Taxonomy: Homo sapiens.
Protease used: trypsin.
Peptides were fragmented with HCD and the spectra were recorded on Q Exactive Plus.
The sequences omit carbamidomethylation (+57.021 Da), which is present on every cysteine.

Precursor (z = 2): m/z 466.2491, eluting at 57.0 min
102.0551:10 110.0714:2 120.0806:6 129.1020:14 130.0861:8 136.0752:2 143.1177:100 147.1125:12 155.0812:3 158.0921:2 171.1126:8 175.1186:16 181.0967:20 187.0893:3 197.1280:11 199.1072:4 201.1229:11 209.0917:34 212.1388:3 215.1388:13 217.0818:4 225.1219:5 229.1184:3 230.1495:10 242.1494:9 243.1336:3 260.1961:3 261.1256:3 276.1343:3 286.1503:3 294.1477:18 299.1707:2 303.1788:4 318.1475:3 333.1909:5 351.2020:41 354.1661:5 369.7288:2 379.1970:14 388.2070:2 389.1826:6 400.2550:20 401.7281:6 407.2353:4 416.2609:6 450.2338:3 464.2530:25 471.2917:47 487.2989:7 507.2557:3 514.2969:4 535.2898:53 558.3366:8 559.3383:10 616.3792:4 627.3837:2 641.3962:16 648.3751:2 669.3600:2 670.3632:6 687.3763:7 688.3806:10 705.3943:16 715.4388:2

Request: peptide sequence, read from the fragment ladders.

Precursor m/z 466.2491 at 2+ works out to 930.484 Da neutral mass.

Starting from water plus a proton (19.018), the y series reads from the C-terminus:
y1 147.1125: +128.0947 = K
y2 294.1477: +147.0352 = M(+15.99)
y3 407.2353: +113.0876 = L/I
y4 464.2530: +57.0177 = G
y5 535.2898: +71.0368 = A
y6 648.3751: +113.0853 = L/I
y7 705.3943: +57.0192 = G
Delta mass, final y ion to intact peptide (MH+): 226.10 = a gap that fits E + P (order open)

That gives <gap 226.10>GLAGLM[+15.9949]K; these steps do not settle the rest. L is written for L/I.

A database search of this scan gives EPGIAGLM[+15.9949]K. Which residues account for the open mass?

EP accounts for the 226.10 gap (calc. 226.095).
The whole peptide comes to 930.484 Da, against 930.484 measured.

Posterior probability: 0.99
Peak identities: 147.11 -> y1 +K | 294.15 -> y2 +M[+15.9949] | 407.24 -> y3 +L | 464.25 -> y4 +G | 535.29 -> y5 +A | 648.38 -> y6 +I | 705.39 -> y7 +G | 401.73 -> y8^2 +P | 129.10 -> y1-H2O | 130.09 -> y1-NH3 | 230.15 -> y2-CH4SO | 400.26 -> y4-CH4SO | 471.29 -> y5-CH4SO | 641.40 -> y7-CH4SO | 369.73 -> y8-CH4SO^2 | 209.09 -> b2-H2O | 379.20 -> b4-H2O | 450.23 -> b5-H2O | 507.26 -> b6-H2O | 102.06 -> a1 | 199.11 -> a2 | 242.15 -> GIA internal | 299.17 -> GIAG internal | 318.15 -> GLM[+15.9949] internal | 389.18 -> AGLM[+15.9949] internal